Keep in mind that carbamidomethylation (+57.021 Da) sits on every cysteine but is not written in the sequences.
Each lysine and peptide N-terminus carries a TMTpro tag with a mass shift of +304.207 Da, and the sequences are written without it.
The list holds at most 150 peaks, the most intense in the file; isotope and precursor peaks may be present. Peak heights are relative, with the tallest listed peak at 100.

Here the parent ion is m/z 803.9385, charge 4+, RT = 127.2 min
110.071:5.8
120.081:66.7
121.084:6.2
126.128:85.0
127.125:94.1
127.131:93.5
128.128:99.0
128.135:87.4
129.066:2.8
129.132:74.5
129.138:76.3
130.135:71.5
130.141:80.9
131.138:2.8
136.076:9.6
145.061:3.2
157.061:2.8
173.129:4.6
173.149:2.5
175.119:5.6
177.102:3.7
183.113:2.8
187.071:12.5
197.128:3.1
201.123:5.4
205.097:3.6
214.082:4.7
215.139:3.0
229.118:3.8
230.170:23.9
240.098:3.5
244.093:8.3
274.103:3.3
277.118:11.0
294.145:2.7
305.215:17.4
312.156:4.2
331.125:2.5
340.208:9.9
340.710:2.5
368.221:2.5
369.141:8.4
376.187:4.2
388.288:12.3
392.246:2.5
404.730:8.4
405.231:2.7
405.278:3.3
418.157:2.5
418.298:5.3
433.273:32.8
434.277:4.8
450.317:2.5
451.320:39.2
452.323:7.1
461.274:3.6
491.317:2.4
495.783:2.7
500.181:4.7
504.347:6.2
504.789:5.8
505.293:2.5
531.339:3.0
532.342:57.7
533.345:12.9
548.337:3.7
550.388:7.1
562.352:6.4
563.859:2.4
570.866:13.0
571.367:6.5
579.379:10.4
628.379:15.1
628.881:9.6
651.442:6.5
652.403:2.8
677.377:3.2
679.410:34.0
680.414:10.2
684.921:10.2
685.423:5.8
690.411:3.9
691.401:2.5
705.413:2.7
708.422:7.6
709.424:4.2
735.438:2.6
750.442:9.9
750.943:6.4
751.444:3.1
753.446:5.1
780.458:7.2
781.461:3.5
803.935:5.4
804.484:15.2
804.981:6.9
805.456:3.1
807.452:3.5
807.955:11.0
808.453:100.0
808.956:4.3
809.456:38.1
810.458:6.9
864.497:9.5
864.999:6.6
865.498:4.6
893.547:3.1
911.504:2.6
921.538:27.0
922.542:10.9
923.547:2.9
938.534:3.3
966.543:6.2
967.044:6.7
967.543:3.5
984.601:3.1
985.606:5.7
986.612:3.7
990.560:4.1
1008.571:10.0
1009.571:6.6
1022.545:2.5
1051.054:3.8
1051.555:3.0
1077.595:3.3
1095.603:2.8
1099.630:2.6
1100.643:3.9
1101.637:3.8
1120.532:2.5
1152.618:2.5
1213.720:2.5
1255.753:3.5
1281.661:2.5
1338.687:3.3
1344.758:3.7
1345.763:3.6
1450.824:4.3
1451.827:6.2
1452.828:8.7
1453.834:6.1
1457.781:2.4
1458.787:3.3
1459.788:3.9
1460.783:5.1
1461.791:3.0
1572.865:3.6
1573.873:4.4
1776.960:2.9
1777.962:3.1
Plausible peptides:
- QVFEISSGEGFLDMIDKEQK | almost certain
Matched intensity: 83%
Cleavages seen: 19 of 19
Measured neutral mass: 3211.725 Da
Order not fixed by the main ion series: none
Fragment assignments:
- F immonium, 120.08
- F immonium M+1, 121.08
- reporter, 126.13
- reporter, 127.13
- reporter, 127.13
- reporter, 128.13
- reporter, 128.14
- reporter, 129.13
- reporter, 129.14
- reporter, 130.14
- reporter, 130.14
- reporter, 131.14
- internal-SG, 145.06
- internal-IS-28, 173.13
- internal-GF-28, 177.10
- internal-IS-18, 183.11
- internal-GE, 187.07
- internal-IS, 201.12
- internal-GF, 205.10
- internal-LD, 229.12
- internal-GEG, 244.09
- internal-SGE, 274.10
- internal-FE, 277.12
- cleaved tag, 305.22
- internal-SGEG, 331.13
- internal-VFE, 376.19
- a1, 405.28
- b1, 433.27
- b1 M+1, 434.28
- y1, 451.32
- y1 M+1, 452.32
- a2, 504.35
- b2, 532.34
- b2 M+1, 533.35
- internal-DK, 548.34
- y2-17, 562.35
- y4^2+, 570.87
- y4^2+ M+1, 571.37
- y2, 579.38
- y5^2+, 628.38
- y5^2+ M+1, 628.88
- internal-DKE, 677.38
- b3, 679.41
- b3 M+1, 680.41
- y6^2+, 684.92
- y6^2+ M+1, 685.42
- y3-18, 690.41
- y3-17, 691.40
- y3, 708.42
- y3 M+1, 709.42
- y7^2+, 750.44
- y7^2+ M+1, 750.94
- y7^2+ M+2, 751.44
- a4, 780.46
- a4 M+1, 781.46
- precursor^4+, 803.94
- y8^2+, 807.96
- b4, 808.45
- b4 M+1, 809.46
- b4 M+2, 810.46
- y9^2+, 864.50
- y9^2+ M+1, 865.00
- y9^2+ M+2, 865.50
- a5, 893.55
- b5, 921.54
- b5 M+1, 922.54
- b5 M+2, 923.55
- y11^2+, 966.54
- y11^2+ M+1, 967.04
- y11^2+ M+2, 967.54
- b6-18, 990.56
- b6, 1008.57
- b6 M+1, 1009.57
- y12-17^2+, 1022.55
- y13-17^2+, 1051.05
- y13-17^2+ M+1, 1051.56
- b7-18, 1077.60
- b7, 1095.60
- b8, 1152.62
- y5, 1255.75
- b9, 1281.66
- b10, 1338.69

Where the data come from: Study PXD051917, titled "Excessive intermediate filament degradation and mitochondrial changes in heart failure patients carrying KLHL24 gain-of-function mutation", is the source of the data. The biological material was derived from Homo sapiens. Digestion: trypsin. Mass spectrometer Orbitrap Exploris 480, fragmentation HCD.